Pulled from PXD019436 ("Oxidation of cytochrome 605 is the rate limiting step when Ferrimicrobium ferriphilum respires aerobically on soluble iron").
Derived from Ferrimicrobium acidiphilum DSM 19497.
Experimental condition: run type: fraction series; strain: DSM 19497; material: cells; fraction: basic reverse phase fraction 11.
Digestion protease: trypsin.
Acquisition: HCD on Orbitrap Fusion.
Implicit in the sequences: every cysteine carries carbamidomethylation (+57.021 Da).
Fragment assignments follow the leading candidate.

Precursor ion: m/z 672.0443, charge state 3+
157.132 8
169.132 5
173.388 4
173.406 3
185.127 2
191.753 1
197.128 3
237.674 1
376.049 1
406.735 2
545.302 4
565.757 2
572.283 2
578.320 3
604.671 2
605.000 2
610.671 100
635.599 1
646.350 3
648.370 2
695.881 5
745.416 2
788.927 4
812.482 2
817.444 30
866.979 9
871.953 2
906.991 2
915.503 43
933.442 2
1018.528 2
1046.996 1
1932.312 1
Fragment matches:
ion	m/z
y8	812.482
y8²⁺	406.735
y12²⁺	646.350
y13²⁺	695.881
y14²⁺	745.416
y15²⁺	788.927
y16²⁺	817.444
y17²⁺	866.979
y17³⁺	578.320
y18²⁺	915.503
y18³⁺	610.671
y19³⁺	648.370
b2	185.127
y18-NH3²⁺	906.991
a2	157.132
internal PV-CO	169.132
internal PV	197.128
Possible identities: {"AIPVGSVVHNVELRPGQGGK": "fairly confident"}
Mods: none; Calculated monoisotopic mass: 2013.1120 Da; Precursor mass error: -0.4 ppm; Explained intensity: 88%; Backbone bonds with an ion: 9 of 19; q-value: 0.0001; Protein: Large ribosomal subunit protein uL2 (rplB, A0A0D8FWX8); Protein's organism: Ferrimicrobium acidiphilum; Order not shown by the fragments: H9-E12, L13-K20